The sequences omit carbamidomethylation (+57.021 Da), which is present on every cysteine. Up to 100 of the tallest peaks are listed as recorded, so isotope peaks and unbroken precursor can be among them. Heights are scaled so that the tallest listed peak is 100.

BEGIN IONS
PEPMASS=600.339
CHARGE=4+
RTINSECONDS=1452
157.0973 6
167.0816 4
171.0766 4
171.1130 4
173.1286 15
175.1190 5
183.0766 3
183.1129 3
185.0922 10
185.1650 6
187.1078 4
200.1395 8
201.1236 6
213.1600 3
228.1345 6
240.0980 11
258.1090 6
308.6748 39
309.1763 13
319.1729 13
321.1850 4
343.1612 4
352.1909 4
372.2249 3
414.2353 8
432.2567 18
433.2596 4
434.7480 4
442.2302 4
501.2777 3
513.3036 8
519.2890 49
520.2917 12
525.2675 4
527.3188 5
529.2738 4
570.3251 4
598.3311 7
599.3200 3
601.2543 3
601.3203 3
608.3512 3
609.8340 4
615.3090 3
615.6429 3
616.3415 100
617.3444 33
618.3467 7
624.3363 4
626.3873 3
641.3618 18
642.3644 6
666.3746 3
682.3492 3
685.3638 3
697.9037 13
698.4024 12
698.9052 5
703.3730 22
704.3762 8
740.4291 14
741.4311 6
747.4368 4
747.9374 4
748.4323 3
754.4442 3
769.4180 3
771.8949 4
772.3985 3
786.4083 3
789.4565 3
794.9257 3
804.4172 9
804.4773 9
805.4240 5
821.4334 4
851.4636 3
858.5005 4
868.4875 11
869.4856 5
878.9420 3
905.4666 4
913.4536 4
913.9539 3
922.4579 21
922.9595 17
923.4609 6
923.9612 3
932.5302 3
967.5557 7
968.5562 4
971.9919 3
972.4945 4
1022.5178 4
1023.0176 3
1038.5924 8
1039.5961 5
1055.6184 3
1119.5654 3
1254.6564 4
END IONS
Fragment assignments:
mz,ion
175.1190,y1 +R
319.1729,y3 +SG
432.2567,y4 +L
519.2890,y5 +S
616.3415,y6 +P
308.6748,y6^2+
703.3730,y7 +S
352.1909,y7^2+
804.4172,y8 +T
905.4666,y9 +T
1119.5654,y11 +DV
171.1130,b2 +VA
414.2353,b4 +KD
513.3036,b5 +V
641.3618,b6 +Q
321.1850,b6^2+
740.4291,b7 +V
868.4875,b8 +Q
434.7480,b8^2+
967.5557,b9 +V
1038.5924,b10 +A
697.9037,b13^2+ +KID
747.4368,b14^2+ +V
501.2777,y5-18
598.3311,y6-18
685.3638,y7-18
786.4083,y8-18
624.3363,b6-17
851.4636,b8-17
789.4565,b15-17^2+
157.0973,internal SP-28
167.0816,internal SP-18
173.1286,internal VT-28
183.1129,internal VT-18
185.0922,internal SP
200.1395,internal AK
201.1236,internal VT
228.1345,internal VQ
343.1612,internal DVQ
442.2302,internal DVQV
309.1763,y6^2+ iso1
433.2596,y4 iso1
520.2917,y5 iso1
617.3444,y6 iso1
618.3467,y6 iso2
642.3644,b6 iso1
698.4024,b13^2+ iso1
698.9052,b13^2+ iso2
704.3762,y7 iso1
741.4311,b7 iso1
747.9374,b14^2+ iso1
748.4323,b14^2+ iso2
805.4240,y8 iso1
869.4856,b8 iso1
968.5562,b9 iso1
1039.5961,b10 iso1
First choice: VAKDVQVQVAKIDVTTSPSLSGR, probability 99%
Formula: C103H180N30O35
Theoretical neutral mass: 2397.3227 Da
Intensity explained: 75%
Bonds covered: 18 of 22
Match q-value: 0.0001
Protein match: Thioredoxin-related transmembrane protein 1 (Dmel\CG5554, A0A0B4LHC9)
Species: Drosophila melanogaster
Observed mass: 2397.327 Da

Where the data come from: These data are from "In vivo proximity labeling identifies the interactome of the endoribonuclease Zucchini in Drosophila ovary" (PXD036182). The sample was sourced from Drosophila melanogaster. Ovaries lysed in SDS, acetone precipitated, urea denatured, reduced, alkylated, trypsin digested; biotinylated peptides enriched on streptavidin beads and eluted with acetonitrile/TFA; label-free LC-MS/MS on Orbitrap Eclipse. The sample: material: ovary; genotype: transgenic Zucchini-TurboID; treatment: bait: Zucchini-TurboID; extract: streptavidin-enriched biotinylated peptides. The proteins were cleaved with trypsin. The peptide ions were fragmented by HCD; the mass spectrometer was Orbitrap Eclipse.